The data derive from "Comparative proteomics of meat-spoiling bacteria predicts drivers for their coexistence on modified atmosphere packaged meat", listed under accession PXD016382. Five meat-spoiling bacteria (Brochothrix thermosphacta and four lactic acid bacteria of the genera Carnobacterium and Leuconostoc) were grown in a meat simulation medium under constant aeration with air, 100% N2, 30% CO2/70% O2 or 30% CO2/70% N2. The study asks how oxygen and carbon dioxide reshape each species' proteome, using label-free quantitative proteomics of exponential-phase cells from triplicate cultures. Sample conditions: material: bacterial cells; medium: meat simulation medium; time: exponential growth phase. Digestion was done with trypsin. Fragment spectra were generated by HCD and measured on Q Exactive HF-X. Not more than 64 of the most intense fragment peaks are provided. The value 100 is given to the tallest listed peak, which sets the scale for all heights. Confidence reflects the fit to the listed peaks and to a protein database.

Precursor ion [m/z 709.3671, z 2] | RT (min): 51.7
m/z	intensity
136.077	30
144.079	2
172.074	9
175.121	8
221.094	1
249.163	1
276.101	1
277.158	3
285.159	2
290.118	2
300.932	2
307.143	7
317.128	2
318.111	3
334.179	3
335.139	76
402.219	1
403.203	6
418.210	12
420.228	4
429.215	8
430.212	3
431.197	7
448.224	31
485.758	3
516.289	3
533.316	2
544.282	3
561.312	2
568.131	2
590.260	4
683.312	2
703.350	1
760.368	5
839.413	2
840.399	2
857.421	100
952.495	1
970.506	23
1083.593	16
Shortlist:
* NGYIIPGLGDAGDR (confidence 99%)
Theoretical neutral mass: 1416.6997 Da
Precursor error: +14.0 ppm
Bonds covered: 9 of 13
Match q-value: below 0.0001
Residues whose order the peaks leave open: N1-G2, G9-D10, A11-D13
Peak annotations:
ion	m/z
immonium Y	136.077
a2	144.079
b2	172.074
y1	175.121
GY internal	221.094
YI-CO internal	249.163
YI internal	277.158
a3	307.143
b3-H2O	317.128
b3-NH3	318.111
GYI internal	334.179
b3	335.139
y4	418.210
a4	420.228
y9 2+	429.215
b4-H2O	430.212
b4-NH3	431.197
b4	448.224
y10 2+	485.758
a5	533.316
b5-NH3	544.282
b5	561.312
y6	590.260
y7	703.350
y8	760.368
y9-H2O	839.413
y9-NH3	840.399
y9	857.421
y10-H2O	952.495
y10	970.506
y11	1083.593